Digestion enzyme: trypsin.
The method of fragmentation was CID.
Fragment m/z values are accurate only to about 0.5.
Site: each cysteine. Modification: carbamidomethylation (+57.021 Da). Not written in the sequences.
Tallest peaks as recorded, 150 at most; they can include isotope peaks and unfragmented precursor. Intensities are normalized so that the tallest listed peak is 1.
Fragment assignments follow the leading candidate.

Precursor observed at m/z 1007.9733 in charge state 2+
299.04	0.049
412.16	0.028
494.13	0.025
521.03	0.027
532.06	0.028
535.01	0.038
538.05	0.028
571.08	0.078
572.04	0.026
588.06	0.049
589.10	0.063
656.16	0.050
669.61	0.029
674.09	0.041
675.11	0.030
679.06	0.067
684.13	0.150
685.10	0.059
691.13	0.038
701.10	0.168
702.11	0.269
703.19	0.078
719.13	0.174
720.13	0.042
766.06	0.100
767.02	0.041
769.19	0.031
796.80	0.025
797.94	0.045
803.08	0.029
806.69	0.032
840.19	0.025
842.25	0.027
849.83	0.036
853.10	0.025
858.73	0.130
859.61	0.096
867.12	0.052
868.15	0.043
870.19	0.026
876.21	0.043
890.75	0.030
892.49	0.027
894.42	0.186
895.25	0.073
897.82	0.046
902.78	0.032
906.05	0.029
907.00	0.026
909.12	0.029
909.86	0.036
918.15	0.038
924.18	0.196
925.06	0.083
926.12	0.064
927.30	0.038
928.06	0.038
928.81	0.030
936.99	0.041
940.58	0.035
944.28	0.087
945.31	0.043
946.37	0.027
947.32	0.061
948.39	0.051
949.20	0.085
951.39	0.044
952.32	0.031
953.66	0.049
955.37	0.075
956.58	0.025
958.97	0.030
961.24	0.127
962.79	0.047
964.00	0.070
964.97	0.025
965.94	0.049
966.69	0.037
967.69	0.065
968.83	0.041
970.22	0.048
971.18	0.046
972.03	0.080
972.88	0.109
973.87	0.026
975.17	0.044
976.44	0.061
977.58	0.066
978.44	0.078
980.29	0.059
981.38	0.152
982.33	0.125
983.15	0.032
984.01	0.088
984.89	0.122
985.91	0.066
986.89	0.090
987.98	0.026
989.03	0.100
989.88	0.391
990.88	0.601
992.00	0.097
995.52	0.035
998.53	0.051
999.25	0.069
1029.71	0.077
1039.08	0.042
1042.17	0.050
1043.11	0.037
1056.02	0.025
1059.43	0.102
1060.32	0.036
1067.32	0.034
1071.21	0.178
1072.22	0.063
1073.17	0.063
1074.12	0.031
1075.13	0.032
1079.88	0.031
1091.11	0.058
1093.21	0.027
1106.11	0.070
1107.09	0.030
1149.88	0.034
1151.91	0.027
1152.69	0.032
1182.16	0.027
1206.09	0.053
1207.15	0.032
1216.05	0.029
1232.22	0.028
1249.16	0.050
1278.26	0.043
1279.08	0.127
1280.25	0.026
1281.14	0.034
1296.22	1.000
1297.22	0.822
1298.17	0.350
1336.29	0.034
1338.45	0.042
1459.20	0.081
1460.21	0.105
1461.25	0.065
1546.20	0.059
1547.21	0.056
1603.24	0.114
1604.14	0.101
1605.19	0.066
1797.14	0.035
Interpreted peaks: 535.01 -> y5, 679.06 -> y7, 766.06 -> y8, 867.12 -> y9, 924.18 -> y10, 1071.21 -> y11, 1296.22 -> y13, 858.73 -> y17++, 894.42 -> y18++, 299.04 -> b3, 412.16 -> b4, 719.13 -> b7, 944.28 -> b9, 538.05 -> b6-H2O, 701.10 -> b7-H2O, 702.11 -> b7-NH3, 691.13 -> a7, 703.19 -> b7-NH3 isotope, 720.13 -> b7 isotope, 767.02 -> y8 isotope, 925.06 -> y10 isotope, 945.31 -> b9 isotope, 1072.22 -> y11 isotope, 1297.22 -> y13 isotope
Call: INALGSYPQFGTSGSSDDAK
How sure: 99%
Mods: none
Elemental formula: C86H131N23O33
Mass error: +2.0 ppm
Explained intensity: 34%
Backbone bonds with an ion: 10 of 19
Residues whose order the peaks leave open: I1-N2, G5-Y7, P8-Q9, G14-S15, S16-K20